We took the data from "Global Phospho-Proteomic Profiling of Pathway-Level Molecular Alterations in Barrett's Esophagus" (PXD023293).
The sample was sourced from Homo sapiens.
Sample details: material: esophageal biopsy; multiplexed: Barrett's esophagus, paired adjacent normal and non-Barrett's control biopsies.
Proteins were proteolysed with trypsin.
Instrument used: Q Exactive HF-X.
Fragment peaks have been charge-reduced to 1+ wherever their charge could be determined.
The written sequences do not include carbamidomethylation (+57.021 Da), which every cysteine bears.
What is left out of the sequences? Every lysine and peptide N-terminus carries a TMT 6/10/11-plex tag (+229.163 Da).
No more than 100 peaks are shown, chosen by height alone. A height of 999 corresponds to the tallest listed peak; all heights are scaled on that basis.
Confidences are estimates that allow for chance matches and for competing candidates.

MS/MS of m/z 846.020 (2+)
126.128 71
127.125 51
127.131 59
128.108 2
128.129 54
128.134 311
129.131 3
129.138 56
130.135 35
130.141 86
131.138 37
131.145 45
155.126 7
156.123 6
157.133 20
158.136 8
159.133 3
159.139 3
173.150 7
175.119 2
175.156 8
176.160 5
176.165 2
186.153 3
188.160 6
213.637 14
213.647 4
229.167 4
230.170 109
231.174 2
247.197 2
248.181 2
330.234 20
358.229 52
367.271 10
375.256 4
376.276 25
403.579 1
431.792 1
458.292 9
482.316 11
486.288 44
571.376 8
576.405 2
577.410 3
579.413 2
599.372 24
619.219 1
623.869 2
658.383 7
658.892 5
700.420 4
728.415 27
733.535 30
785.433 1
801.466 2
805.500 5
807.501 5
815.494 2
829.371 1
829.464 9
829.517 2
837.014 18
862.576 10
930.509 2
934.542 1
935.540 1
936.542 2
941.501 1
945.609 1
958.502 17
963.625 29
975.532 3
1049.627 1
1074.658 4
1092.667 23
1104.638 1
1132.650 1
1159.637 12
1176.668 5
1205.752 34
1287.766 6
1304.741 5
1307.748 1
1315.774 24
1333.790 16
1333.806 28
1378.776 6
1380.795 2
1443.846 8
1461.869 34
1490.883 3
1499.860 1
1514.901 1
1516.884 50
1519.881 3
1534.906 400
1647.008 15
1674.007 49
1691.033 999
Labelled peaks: 376.276 -> y(1), 733.535 -> y(2), 862.576 -> y(3), 963.625 -> y(4), 482.316 -> y(4)²⁺, 1092.667 -> y(5), 1205.752 -> y(6), 1333.806 -> y(7), 358.229 -> b(1), 486.288 -> b(2), 599.372 -> b(3), 728.415 -> b(4), 829.464 -> b(5), 958.502 -> b(6), 1315.774 -> b(7), 658.383 -> b(7)²⁺, 945.609 -> y(4)-H2O, 1074.658 -> y(5)-H2O, 330.234 -> a(1), 458.292 -> a(2), 571.376 -> a(3), 700.420 -> a(4), 801.466 -> a(5), 930.509 -> a(6), 1287.766 -> a(7), 837.014 -> p-H2O²⁺, 1691.033 -> p, 230.170 -> intact tag, 126.128 -> reporter, 127.125 -> reporter, 127.131 -> reporter, 128.129 -> reporter, 128.134 -> reporter, 129.131 -> reporter, 129.138 -> reporter, 130.135 -> reporter, 130.141 -> reporter, 131.138 -> reporter, 131.145 -> reporter, 231.174 -> intact tag+i
Candidate peptides:
#1 QQLETEKK (prob. 0.99)
Modified residues: only the fixed ones; Elemental formula: C66[13C]12H134N15[15N]3O22; Calculated mass: 1690.0234 Da; Protein match: Ezrin (EZR, P15311); Position in protein: 321-328; Measured neutral mass: 1690.025 Da; Residues the ladder does not order: none